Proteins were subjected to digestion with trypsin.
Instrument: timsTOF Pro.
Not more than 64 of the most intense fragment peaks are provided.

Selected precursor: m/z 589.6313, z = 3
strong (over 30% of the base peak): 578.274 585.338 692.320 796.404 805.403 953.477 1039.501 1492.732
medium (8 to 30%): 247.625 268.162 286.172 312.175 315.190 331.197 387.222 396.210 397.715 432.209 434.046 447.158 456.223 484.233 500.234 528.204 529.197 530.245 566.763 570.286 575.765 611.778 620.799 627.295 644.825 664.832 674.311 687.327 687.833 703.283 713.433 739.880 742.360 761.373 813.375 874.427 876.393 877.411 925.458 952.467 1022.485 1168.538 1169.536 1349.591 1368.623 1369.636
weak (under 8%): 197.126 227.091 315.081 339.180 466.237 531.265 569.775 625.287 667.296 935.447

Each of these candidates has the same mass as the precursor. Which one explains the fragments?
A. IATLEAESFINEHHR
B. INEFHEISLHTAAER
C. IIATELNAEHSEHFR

Best fit: A
b and y ions matched in the spectrum: 9 for A, 0 for B and 1 for C.

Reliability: near certain, 99%
Peak assignments:
312.175	y2
578.274	y4
692.320	y5
805.403	y6
952.467	y7
1039.501	y8
1168.538	y9
1368.623	y11
286.172	b3
432.209	y3-NH3
674.311	y5-H2O
935.447	y7-NH3
1022.485	y8-NH3
575.765	y9-H2O++
611.778	y10-NH3++
268.162	b3-H2O
1169.536	y9 iso1
1369.636	y11 iso1